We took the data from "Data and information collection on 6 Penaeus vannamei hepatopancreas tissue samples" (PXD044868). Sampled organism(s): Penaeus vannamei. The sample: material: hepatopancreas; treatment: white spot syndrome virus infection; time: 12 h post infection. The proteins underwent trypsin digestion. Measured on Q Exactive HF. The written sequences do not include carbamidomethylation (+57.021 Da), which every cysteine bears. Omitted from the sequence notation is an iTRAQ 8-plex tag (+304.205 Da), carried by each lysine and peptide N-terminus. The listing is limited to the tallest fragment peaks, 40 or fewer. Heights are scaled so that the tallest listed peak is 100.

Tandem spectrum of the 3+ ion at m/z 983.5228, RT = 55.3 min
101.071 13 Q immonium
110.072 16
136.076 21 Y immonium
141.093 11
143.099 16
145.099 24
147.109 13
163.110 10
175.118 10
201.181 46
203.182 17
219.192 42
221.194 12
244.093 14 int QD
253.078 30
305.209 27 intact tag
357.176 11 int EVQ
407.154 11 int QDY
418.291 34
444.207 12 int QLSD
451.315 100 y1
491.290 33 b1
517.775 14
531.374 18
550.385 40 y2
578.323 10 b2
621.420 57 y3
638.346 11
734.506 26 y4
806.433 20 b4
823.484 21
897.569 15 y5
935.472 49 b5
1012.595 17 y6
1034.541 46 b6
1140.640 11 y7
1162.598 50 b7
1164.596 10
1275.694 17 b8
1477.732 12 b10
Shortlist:
1) WSLDEVQLSDMSLQDYIAVK [0.99]
Chemical formula: C118[13C]14H210N30[15N]2O41S; Bonds covered: 15 of 19; Source protein: Small ribosomal subunit protein uS7 domain-containing protein (C7M84_023744, A0A423U2Y2); Protein's organism: Penaeus vannamei; Neutral mass: 2947.547 Da